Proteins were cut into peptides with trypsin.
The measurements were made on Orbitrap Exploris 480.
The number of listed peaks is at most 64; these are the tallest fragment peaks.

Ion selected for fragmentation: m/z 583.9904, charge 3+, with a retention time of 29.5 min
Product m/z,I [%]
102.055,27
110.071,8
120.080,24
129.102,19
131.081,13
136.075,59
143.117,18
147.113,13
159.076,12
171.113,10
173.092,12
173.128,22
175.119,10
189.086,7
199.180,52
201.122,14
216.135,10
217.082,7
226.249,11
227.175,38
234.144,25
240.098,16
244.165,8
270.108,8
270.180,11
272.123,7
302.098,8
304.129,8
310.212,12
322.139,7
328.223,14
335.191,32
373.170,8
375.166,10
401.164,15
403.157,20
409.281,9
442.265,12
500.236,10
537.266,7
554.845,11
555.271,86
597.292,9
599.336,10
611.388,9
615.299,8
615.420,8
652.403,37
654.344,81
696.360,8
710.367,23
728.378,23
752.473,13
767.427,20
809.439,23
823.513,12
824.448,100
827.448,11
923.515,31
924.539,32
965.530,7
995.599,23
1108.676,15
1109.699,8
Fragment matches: {"y(1) +K": 147.113, "y(2) +S": 234.144, "y(3) +T": 335.191, "y(5) +GY": 555.271, "y(6) +V": 654.344, "y(7) +I": 767.427, "y(8) +G": 824.448, "y(9) +V": 923.515, "b(2) +IL": 227.175, "b(3) +T": 328.223, "b(6) +VGD": 599.336, "b(7) +E": 728.378, "b(8) +V": 827.448, "y(1)-18": 129.102, "y(2)-18": 216.135, "y(5)-18": 537.266, "b(3)-18": 310.212, "b(4)-18": 409.281, "b(7)-18": 710.367, "b(8)-18": 809.439, "b(10)-18": 965.530, "a(2)": 199.180, "internal-GI-28": 143.117, "internal-GI": 171.113, "internal-TV-28": 173.128, "internal-TS": 189.086, "internal-TV": 201.122, "internal-VGI": 270.180, "internal-VGD": 272.123, "internal-GDE": 302.098, "internal-GYT-18": 304.129, "internal-GYT": 322.139, "internal-TVGD": 373.170, "internal-VGDE": 401.164, "immonium E": 102.055, "immonium Y": 136.075}
Candidates, best first:
  ILTVGDEVVGIVGYTSK (99%)
Modifications: none
Molecular formula: C79H132N18O26
Monoisotopic mass: 1748.9560 Da
Mass error: -3.8 ppm
Explained intensity: 70%
Observed mass: 1748.949 Da
Order not shown by the fragments: V4-D6, G13-Y14
Likely also present: ASEQILLATAHTLLLR [z=3] - b(2) 159.076, y(1) 175.119, y(5) 615.420, y(6) 752.473, y(7) 823.513, y(9) 995.599, y(10) 1108.676